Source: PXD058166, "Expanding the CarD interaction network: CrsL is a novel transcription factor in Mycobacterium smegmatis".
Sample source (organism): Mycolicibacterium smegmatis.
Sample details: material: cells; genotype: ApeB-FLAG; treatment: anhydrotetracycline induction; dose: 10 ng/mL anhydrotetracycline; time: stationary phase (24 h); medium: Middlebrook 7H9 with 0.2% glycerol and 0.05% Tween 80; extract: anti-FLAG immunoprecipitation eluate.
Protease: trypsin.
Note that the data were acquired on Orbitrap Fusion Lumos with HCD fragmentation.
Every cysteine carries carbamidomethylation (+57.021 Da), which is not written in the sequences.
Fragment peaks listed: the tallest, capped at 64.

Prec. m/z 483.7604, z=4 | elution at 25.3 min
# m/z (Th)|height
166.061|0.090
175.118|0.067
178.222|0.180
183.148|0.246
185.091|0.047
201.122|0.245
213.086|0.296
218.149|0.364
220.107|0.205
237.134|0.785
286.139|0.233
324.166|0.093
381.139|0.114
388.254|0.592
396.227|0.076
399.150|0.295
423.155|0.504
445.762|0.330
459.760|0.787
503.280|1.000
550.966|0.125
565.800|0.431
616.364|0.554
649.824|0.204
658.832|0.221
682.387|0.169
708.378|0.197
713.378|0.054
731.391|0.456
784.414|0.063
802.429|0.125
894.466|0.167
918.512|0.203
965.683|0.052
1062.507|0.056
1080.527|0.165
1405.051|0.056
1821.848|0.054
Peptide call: VHSQGKPIAPDADLDGLAK (confidence 99%)
Modified residues: none | Theoretical neutral mass: 1931.0112 Da | Precursor error: +0.6 ppm | Matched intensity: 71% | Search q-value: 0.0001 | Protein's organism: Mycolicibacterium smegmatis | Precursor neutral mass: 1931.012 Da
Identified fragments: 185.091 is int PD-CO; 201.122 is y2-NH3; 213.086 is int PD; 218.149 is y2; 237.134 is b2; 286.139 is int LDG; 324.166 is b3; 388.254 is y4; 399.150 is int PDAD; 459.760 is b9 2+; 503.280 is y5; 565.800 is b11 2+; 616.364 is y6; 649.824 is b13-H2O 2+; 658.832 is b13 2+; 713.378 is y7-H2O; 731.391 is y7; 784.414 is y8-H2O; 802.429 is y8; 918.512 is b9